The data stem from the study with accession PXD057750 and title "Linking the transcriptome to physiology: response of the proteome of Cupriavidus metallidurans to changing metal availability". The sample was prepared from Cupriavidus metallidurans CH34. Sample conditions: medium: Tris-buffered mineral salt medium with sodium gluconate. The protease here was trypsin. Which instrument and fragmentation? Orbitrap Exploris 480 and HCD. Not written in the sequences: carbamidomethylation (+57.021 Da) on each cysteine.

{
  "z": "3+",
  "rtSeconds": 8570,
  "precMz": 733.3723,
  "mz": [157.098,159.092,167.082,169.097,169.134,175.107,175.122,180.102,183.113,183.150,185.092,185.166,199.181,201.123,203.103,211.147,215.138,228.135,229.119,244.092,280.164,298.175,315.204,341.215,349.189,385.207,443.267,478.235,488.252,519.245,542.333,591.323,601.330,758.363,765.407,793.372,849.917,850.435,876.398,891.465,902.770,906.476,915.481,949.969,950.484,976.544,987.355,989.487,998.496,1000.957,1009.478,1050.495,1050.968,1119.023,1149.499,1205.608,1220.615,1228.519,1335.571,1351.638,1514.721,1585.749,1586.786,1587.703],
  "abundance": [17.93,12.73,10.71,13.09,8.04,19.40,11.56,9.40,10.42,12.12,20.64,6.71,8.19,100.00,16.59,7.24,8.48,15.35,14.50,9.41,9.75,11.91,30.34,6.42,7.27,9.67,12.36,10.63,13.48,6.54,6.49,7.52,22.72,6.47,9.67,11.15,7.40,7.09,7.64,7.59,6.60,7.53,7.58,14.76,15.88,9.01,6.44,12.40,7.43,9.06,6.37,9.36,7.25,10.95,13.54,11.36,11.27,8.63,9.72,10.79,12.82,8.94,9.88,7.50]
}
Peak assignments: 315.204: y3, 443.267: y5, 542.333: y6, 976.544: y10, 1220.615: y12, 1351.638: y13, 1514.721: y14, 1585.749: y15, 793.372: y15²⁺, 849.917: y16²⁺, 906.476: y17²⁺, 949.969: y18²⁺, 998.496: y19²⁺, 203.103: b2, 201.123: y2-NH3, 298.175: y3-NH3, 989.487: y19-H2O²⁺, 185.092: b2-H2O, 175.107: a2, 157.098: internal VG, 169.097: internal AP, 228.135: internal VGA
Peptide matches:
1) TTPSIIAYMEDGEILVGAPAK with a sodium ion in place of a proton (+21.982 Da); the site is not settled: 90%
From protein: Chaperone protein DnaK (dnaK, O33522) | Protein's organism: Cupriavidus metallidurans | Precursor neutral mass: 2197.095 Da